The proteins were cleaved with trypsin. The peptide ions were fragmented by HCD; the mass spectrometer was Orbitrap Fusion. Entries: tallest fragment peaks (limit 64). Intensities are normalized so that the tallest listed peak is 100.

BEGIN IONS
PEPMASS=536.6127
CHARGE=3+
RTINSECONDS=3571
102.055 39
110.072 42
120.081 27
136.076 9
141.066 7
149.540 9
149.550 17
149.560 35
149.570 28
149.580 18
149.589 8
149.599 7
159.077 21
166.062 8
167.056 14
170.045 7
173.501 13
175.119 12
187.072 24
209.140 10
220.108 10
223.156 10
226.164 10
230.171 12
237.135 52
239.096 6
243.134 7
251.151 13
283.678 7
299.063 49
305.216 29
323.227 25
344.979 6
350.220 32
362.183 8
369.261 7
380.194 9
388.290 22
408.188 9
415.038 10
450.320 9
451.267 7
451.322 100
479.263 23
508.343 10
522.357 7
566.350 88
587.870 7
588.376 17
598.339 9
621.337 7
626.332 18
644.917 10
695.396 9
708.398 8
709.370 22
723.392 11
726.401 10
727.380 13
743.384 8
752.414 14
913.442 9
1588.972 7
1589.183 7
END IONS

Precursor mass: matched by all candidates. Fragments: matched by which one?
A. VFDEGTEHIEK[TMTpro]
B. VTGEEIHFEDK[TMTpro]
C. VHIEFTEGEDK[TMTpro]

Result: C, VHIEFTEGEDK[TMTpro].

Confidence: high
Matched peaks: 102.055 immonium E; 110.072 immonium H; 120.081 immonium F; 159.077 internal-EG-CO; 187.072 internal-EG; 209.140 a2; 223.156 internal-HI-CO; 226.164 y1++; 237.135 b2; 243.134 internal-IE; 251.151 internal-HI; 283.678 y2++; 305.216 cleaved tag; 350.220 b3; 362.183 internal-HIE-H2O; 380.194 internal-HIE; 451.267 a4; 451.322 y1; 479.263 b4; 566.350 y2; 598.339 a5; 626.332 b5; 695.396 y3; 709.370 b6-H2O; 727.380 b6; 752.414 y4; 913.442 b8